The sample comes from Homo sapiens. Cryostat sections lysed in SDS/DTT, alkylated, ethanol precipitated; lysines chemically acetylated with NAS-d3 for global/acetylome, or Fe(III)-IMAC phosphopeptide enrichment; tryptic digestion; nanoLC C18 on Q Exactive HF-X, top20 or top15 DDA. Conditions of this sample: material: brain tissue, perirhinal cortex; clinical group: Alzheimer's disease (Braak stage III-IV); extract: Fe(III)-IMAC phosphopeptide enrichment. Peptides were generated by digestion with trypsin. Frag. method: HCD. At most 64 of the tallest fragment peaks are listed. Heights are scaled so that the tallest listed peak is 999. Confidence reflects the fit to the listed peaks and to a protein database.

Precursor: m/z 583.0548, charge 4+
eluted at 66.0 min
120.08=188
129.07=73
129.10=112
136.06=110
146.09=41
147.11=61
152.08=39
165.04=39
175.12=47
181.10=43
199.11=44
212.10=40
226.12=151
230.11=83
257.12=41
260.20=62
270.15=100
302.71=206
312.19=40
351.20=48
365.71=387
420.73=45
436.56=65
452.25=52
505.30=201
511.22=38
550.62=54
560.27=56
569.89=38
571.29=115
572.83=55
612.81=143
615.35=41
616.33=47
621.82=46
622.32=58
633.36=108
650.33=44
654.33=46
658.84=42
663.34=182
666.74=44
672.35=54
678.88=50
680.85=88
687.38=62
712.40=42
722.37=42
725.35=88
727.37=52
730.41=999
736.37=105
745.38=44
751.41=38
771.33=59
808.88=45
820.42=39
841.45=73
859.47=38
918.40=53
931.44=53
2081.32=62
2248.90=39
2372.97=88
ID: TPALS[Phospho]PQRPLTTQQPQSGTLK - high, 98%
Modifications: phosphorylation on S5
Monoisotopic mass: 2328.1839 Da
Error: +2.7 ppm
Matched intensity: 66%
Bond coverage: 12 of 20
Protein: Synapsin-2 (SYN2, Q92777)
Residues: 421-441
Taxon: Homo sapiens
Peaks accounted for: y1-H2O (129.10) | y1 (147.11) | b2-H2O (181.10) | b2 (199.11) | internal TQ-H2O (212.10) | internal PQ (226.12) | internal TQ (230.11) | internal QQ (257.12) | y2 (260.20) | b3 (270.15) | internal PLT (312.19) | y7++ (365.71) | y8-H2O++ (420.73) | b5-H3PO4 (452.25) | y5 (505.30) | b10++ (571.29) | b11-H3PO4++ (572.83) | b11-H2O++ (612.81) | y6-H2O (615.35) | y6-NH3 (616.33) | b11++ (621.82) | b11++ isotope (622.32) | y6 (633.36) | b12-H2O++ (663.34) | b12++ (672.35) | b13-H3PO4++ (687.38) | y7-H2O (712.40) | b13-H2O++ (727.37) | y7 (730.41) | b13++ (736.37) | b14-H3PO4++ (751.41) | y8-NH3 (841.45) | b8 (931.44)